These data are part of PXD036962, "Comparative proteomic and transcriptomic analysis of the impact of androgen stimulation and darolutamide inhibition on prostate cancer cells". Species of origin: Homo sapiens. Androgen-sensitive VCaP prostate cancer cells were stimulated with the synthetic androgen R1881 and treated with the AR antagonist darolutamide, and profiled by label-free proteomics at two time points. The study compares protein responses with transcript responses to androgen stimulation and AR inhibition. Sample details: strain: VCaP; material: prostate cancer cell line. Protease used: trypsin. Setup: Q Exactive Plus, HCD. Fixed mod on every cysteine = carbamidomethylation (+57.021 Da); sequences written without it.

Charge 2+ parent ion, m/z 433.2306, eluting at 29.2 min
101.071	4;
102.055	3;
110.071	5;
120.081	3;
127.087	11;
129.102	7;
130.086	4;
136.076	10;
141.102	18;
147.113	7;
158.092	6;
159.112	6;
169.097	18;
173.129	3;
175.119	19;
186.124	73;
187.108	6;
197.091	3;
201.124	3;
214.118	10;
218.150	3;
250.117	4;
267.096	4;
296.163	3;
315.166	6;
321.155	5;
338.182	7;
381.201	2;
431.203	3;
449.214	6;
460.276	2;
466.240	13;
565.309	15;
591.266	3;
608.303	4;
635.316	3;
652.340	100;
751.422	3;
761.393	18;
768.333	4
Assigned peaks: {"y1 +R": 175.119, "y2 +Y": 338.182, "y3 +Q": 466.240, "y4 +V": 565.309, "y5 +S": 652.340, "b2 +NV": 214.118, "y1-NH3": 158.092, "y2-NH3": 321.155, "y3-NH3": 449.214, "y5-NH3": 635.316, "b2-NH3": 197.091, "a2": 186.124, "internal VS-CO": 159.112, "internal VS-H2O": 169.097, "internal VS": 187.108, "internal SVQ": 315.166, "Imm-Q": 101.071, "Imm-Y": 136.076}
Matches:
1) NVSVQYR, probability 99%
PTMs: none
Elemental formula: C37H60N12O12
Theoretical neutral mass: 864.4454 Da
Mass error: +1.5 ppm
Intensity explained: 73%
Cleavages seen: 5 of 6
From protein: Condensin-2 complex subunit D3 (NCAPD3, P42695)
Protein positions: 104-110
Observed mass: 864.447 Da